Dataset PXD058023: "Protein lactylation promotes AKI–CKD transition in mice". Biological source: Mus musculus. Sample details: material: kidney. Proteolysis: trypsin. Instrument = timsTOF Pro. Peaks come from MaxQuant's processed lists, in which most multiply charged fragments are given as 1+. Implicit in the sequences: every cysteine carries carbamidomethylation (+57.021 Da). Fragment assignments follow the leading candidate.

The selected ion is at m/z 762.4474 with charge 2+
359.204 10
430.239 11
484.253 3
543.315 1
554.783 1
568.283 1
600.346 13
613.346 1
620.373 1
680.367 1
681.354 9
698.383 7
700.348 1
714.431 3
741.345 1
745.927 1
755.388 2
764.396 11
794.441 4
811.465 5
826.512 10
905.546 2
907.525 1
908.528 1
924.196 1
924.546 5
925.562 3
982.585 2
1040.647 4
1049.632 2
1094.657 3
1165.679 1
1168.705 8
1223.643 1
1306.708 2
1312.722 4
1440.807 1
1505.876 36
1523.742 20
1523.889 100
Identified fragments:
- 359.204: y3 +PSR
- 430.239: y4 +A
- 600.346: y6 +GL
- 826.512: y8 +IL
- 1040.647: y9 +K(+86.04)
- 1168.705: y10 +Q
- 484.253: b4
- 698.383: b5 +K(+86.04)
- 811.465: b6 +I
- 924.546: b7 +L
- 1094.657: b9 +GL
- 1165.679: b10 +A
- 680.367: b5-H2O
- 681.354: b5-NH3
- 794.441: b6-NH3
- 907.525: b7-NH3
- 1523.889: precursor
- 908.528: b7-NH3 M+1
Best candidate: QNIQK(+86.04)ILGLAPSR
How sure: probable
Alternative assignments: nothing close
Monoisotopic mass: 1522.8831 Da
Cleavages seen: 7 of 12
Source protein: Calcium load-activated calcium channel (Tmco1, Q921L3)
Species: Mus musculus